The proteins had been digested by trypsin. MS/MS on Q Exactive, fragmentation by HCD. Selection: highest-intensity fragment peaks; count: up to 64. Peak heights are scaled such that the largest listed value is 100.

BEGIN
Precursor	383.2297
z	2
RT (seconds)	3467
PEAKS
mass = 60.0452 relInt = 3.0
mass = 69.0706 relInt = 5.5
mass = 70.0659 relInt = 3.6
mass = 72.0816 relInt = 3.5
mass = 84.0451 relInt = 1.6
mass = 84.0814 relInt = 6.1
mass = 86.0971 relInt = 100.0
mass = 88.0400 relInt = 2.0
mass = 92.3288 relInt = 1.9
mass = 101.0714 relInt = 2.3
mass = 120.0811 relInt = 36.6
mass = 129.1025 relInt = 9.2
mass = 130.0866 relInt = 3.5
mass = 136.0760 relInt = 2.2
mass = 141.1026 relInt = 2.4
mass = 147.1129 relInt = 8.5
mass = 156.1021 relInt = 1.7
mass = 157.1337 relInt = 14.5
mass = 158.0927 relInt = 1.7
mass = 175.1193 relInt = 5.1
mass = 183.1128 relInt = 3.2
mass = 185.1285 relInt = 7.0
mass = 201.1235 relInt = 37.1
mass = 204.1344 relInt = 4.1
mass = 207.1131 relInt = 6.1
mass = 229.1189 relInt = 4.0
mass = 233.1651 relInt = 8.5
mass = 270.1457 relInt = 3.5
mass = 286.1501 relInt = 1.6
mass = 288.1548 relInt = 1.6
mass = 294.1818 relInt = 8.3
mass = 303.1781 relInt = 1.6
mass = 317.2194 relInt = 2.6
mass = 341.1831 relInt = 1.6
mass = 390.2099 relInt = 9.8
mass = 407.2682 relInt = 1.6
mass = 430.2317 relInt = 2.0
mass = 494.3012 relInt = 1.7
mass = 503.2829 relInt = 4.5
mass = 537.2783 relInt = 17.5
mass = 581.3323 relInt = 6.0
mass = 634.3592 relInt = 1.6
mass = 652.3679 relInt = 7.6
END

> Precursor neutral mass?
764.445 Da. Working: subtract the proton mass 1.00728 from the m/z, then multiply by 2.

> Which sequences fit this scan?
IASSLFK
Estimated confidence: 99%

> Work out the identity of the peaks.
Imm-L/I 86.0971 | internal SL 201.1235 | Imm-F 120.0811 | a2 157.1337 | y1-H2O 129.1025 | y1 147.1129 | y2 294.1818 | y6 652.3679 | b2 185.1285 | Imm-K-NH3 84.0814 | y5 581.3323 | y1-NH3 130.0866 | internal SSL-H2O 270.1457 | internal SL-H2O 183.1128 | Imm-S 60.0452 | y4 494.3012 | internal SSL 288.1548 | y3 407.2682 | b4-H2O 341.1831 | y6-H2O 634.3592